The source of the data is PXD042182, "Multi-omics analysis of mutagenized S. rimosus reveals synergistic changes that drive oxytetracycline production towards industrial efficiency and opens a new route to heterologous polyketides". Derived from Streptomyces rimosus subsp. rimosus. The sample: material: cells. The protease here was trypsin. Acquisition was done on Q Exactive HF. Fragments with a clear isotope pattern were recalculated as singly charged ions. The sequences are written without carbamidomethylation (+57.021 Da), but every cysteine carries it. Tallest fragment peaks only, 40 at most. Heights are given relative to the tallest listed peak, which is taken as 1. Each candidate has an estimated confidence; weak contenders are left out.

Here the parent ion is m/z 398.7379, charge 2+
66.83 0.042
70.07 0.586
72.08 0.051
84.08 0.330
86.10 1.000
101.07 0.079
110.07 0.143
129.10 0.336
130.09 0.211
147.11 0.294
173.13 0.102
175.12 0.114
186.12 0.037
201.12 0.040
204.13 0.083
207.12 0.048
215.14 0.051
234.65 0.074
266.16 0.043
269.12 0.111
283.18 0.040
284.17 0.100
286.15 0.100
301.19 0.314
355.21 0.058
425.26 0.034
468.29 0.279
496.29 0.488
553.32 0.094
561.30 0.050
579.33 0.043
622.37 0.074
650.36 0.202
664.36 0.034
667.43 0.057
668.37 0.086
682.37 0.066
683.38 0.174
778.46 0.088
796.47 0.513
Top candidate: ERPLPGK (0.90)
Formula: C35H61N11O10
Calculated mass: 795.4603 Da
Error: +1.2 ppm
Bonds covered: 5 of 6
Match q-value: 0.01
Precursor neutral mass: 795.461 Da
Order taken from the database: P3-L4
Fragment annotation: 147.11 [y1] | 204.13 [y2] | 301.19 [y3] | 667.43 [y6] | 286.15 [b2] | 496.29 [b4] | 650.36 [b6] | 129.10 [y1-H2O] | 130.09 [y1-NH3] | 186.12 [y2-H2O] | 283.18 [y3-H2O] | 269.12 [b2-NH3] | 355.21 [a3] | 468.29 [a4] | 622.37 [a6] | 796.47 [p] | 70.07 [imm. P] | 84.08 [imm. K-NH3] | 86.10 [imm. L/I]